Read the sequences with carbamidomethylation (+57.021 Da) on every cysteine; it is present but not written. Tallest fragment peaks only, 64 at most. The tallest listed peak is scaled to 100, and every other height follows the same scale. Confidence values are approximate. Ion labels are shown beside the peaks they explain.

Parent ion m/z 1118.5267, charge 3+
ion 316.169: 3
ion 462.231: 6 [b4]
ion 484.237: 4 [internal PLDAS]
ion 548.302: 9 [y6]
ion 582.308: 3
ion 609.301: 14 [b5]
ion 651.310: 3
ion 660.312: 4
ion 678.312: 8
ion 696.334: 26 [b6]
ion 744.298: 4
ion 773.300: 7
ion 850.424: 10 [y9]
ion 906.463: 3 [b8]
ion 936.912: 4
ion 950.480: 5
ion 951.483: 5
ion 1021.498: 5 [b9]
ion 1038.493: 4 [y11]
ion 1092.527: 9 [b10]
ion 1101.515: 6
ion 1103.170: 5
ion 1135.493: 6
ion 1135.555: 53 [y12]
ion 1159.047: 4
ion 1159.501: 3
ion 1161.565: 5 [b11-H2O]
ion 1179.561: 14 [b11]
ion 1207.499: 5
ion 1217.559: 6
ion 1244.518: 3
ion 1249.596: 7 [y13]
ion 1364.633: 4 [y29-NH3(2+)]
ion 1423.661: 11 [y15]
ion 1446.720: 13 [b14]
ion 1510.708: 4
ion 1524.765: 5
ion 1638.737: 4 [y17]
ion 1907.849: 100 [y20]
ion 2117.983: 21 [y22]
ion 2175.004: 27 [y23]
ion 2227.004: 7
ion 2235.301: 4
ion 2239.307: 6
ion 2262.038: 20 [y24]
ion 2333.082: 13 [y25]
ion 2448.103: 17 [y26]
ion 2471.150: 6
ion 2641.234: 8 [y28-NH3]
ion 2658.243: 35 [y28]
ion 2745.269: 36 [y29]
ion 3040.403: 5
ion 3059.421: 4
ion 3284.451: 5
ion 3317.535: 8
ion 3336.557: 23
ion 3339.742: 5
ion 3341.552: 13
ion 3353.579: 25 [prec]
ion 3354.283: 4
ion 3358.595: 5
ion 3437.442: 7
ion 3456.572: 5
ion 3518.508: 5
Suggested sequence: SNLFFSPLDASGPLPGDQSSSNPSTSSQGSSGLK [secure, 99%]
Mods: none; Error: -3.4 ppm; Cleavages seen: 16 of 33; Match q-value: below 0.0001; Precursor neutral mass: 3352.558 Da

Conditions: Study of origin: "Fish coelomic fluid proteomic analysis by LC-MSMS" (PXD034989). Proteins were digested with trypsin. The mass spectrometer was timsTOF Pro.